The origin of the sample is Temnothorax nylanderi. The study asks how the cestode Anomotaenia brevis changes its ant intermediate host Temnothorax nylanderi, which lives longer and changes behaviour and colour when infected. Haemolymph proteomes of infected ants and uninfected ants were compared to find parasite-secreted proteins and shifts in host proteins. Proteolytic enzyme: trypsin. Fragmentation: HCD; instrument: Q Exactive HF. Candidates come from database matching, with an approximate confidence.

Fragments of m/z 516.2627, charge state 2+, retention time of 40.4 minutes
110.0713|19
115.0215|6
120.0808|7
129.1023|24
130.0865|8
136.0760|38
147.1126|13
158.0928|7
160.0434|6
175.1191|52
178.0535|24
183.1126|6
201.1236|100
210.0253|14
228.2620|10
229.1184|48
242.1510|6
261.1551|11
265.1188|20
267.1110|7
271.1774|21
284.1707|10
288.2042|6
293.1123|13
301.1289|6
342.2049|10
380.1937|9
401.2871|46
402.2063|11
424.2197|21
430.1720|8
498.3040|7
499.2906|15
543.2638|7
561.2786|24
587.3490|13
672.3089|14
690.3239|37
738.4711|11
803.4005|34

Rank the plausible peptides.
DLIEHYGGK (confidence 99%)

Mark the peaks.
201.1236 (a2), 229.1184 (b2), 136.0760 (Y immonium), 690.3239 (y6), 803.4005 (y7), 561.2786 (y5), 129.1023 (y1-H2O), 424.2197 (y4), 110.0713 (H immonium), 672.3089 (y6-H2O), 147.1126 (y1), 402.2063 (y7(2+)), 261.1551 (y3), 342.2049 (b3), 380.1937 (int(IEH)), 430.1720 (int(EHY)), 130.0865 (y1-NH3), 267.1110 (int(EH)), 301.1289 (int(HY))

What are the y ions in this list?
y1, y3, y4, y5, y6 and y7.